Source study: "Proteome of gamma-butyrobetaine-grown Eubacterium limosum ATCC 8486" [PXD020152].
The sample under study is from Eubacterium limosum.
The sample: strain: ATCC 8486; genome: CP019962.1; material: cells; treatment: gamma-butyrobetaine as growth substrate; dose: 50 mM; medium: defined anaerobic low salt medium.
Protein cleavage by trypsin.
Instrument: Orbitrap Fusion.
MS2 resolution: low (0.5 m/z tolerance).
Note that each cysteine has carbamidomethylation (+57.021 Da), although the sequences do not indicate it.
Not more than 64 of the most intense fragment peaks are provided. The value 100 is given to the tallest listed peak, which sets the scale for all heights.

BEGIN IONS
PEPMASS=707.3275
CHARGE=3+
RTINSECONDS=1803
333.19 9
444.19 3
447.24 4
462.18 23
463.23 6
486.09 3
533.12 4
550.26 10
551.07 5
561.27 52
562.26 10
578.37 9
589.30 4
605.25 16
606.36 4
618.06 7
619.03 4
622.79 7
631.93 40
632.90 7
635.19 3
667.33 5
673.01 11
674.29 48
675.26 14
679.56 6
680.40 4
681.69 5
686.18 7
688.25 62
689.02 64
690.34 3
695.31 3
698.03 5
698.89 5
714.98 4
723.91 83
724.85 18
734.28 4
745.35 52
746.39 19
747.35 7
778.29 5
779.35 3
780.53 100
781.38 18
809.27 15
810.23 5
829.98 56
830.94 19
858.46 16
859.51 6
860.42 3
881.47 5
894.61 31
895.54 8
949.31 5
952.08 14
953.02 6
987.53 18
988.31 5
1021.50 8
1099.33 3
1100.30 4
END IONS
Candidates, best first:
1. KDHEDESEEYLALVEDAK, 0.99
Modified residues: none
Elemental formula: C90H138N22O37
Calculated mass: 2118.9593 Da
Precursor mass error: +0.6 ppm
Intensity explained: 67%
Backbone bonds with an ion: 8 of 17
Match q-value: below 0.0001
From protein: Foldase (B2M23_20315, A0AAC9W4V7)
Location: 59-76
Ion assignments:
333.19  y3
462.18  y4
561.27  y5
674.29  y6
745.35  y7
858.46  y8
1021.50  y9
1099.33  b9
550.26  b9++
631.93  b10++
688.25  b11++
723.91  b12++
780.53  b13++
829.98  b14++
894.61  b15++
952.08  b16++
444.19  y4-H2O
987.53  b17++ or y17-H2O++
463.23  y4 13C
562.26  y5 13C
675.26  y6 13C
746.39  y7 13C
859.51  y8 13C